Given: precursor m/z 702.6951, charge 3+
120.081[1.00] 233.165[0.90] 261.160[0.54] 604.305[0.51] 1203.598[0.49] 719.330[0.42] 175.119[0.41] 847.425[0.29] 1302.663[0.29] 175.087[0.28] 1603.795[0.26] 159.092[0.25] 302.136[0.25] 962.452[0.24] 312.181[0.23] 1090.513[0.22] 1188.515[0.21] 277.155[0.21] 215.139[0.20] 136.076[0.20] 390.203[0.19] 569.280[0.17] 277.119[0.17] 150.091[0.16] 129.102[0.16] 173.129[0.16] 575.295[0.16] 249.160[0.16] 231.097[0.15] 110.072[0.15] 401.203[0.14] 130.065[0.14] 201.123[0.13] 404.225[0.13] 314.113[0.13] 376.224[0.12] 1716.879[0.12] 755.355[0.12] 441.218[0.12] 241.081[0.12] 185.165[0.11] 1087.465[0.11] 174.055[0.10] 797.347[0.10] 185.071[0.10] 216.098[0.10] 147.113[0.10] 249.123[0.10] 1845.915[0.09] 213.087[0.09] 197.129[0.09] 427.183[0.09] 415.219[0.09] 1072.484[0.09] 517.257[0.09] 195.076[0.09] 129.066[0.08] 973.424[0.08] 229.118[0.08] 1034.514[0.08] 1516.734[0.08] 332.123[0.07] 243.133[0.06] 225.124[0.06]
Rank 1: LFEISDVVLQDKN(deam)AETGAR
Confidence in the match: 0.99
Chemical formula: C91H148N24O33
Error: -0.3 ppm
Intensity explained: 63%
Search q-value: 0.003
Fragment ions:
m/z 175.12: y1+
m/z 404.23: y4+
m/z 604.31: y6+
m/z 719.33: y7+
m/z 847.43: y8+
m/z 962.45: y9+
m/z 1090.51: y10+
m/z 1203.60: y11+
m/z 1302.66: y12+
m/z 1603.80: y15+
m/z 1716.88: y16+
m/z 1845.92: y17+
m/z 261.16: b2+
m/z 390.20: b3+
m/z 233.17: a2+
m/z 129.07: internal GA
m/z 173.13: internal IS-CO
m/z 201.12: internal IS
m/z 213.09: internal ET-H2O
m/z 215.14: internal EI-CO
m/z 225.12: internal EI-H2O
m/z 231.10: internal ET
m/z 243.13: internal EI
m/z 249.12: internal FE-CO
m/z 277.12: internal FE
m/z 302.14: internal SDV
m/z 401.20: internal SDVV
m/z 415.22: internal ISDV
m/z 120.08: Imm-F

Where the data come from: Species in the dataset: Spodoptera frugiperda and Trichoplusia ni. The protease used was trypsin. These are deconvoluted peaks, so an ion of higher charge, the precursor included, can appear at its 1+ m/z.